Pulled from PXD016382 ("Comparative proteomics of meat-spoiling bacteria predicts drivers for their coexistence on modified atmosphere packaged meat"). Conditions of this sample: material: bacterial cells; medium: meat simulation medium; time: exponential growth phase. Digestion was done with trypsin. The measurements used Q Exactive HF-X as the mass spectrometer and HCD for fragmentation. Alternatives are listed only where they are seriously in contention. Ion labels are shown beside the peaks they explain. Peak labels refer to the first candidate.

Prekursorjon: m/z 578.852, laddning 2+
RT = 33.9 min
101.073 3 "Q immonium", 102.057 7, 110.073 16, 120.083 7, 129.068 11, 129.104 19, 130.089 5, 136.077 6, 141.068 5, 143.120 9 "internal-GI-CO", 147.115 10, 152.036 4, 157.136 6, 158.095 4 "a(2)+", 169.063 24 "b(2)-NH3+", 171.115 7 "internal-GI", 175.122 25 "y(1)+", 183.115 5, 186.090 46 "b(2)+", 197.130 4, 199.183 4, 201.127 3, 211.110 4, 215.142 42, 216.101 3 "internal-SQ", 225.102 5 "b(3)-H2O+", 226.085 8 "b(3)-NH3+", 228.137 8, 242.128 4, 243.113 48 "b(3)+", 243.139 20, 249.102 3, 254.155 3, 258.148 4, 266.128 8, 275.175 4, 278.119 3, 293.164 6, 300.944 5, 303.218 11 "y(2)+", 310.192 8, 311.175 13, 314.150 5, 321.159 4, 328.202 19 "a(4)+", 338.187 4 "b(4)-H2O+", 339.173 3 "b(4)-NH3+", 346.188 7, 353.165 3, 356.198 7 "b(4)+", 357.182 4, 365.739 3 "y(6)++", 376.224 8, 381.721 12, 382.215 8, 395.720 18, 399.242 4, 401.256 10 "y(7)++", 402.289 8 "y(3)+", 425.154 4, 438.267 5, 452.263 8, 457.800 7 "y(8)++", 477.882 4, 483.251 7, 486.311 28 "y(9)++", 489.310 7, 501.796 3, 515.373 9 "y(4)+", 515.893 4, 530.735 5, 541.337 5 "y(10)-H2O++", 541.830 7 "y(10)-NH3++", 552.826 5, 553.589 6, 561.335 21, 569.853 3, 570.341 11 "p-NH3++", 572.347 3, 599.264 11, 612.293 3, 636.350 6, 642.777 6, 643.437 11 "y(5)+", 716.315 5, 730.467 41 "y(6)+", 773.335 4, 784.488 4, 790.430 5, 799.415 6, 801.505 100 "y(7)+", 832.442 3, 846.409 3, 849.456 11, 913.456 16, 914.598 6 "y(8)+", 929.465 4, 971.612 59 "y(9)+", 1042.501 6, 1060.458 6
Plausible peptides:
- GQGIASQLVKR, firm, 99%
Mods: none
Molecular formula: C49H89N17O15
Theoretical neutral mass: 1155.6724 Da
Matched intensity: 51%
Observed mass: 1155.689 Da
Order taken from the database: G1-Q2